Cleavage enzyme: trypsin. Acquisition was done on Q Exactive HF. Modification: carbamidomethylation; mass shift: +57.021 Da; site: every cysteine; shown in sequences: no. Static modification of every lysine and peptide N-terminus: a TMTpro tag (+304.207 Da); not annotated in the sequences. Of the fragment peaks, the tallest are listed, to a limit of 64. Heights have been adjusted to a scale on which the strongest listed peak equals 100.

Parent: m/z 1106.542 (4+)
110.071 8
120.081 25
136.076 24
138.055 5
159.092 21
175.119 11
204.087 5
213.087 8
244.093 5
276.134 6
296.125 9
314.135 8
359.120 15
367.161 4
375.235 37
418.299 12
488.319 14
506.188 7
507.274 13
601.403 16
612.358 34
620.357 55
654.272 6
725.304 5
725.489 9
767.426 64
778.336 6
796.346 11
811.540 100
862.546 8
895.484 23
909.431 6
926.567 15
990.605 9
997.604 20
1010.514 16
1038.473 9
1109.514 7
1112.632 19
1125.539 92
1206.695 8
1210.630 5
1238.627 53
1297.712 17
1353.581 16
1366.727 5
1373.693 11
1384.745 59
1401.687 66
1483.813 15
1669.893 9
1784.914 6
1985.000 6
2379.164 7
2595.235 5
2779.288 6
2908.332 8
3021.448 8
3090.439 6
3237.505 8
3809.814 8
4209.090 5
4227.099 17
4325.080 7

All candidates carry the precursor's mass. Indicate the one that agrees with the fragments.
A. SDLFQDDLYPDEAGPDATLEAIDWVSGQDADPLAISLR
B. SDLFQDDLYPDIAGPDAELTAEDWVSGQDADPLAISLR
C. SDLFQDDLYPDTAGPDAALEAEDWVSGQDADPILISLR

Candidate C, SDLFQDDLYPDTAGPDAALEAEDWVSGQDADPILISLR.

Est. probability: 0.99
Explained peaks: 120.081 [immonium F]; 136.076 [immonium Y]; 159.092 [immonium W]; 175.119 [y1]; 213.087 [internal PD]; 244.093 [internal QD]; 276.134 [internal FQ]; 296.125 [internal PDT-H2O]; 314.135 [internal PDT]; 359.120 [internal QDD]; 375.235 [y3]; 488.319 [y4]; 506.188 [internal FQDD]; 507.274 [b2]; 601.403 [y5]; 620.357 [b3]; 767.426 [b4]; 811.540 [y7]; 895.484 [b5]; 926.567 [y8]; 997.604 [y9]; 1010.514 [b6]; 1112.632 [y10]; 1125.539 [b7]; 1210.630 [a8]; 1238.627 [b8]; 1297.712 [y12]; 1366.727 [y13-H2O]; 1373.693 [a9]; 1384.745 [y13]; 1401.687 [b9]; 1483.813 [y14]; 1669.893 [y15]; 1784.914 [y16]; 1985.000 [y18]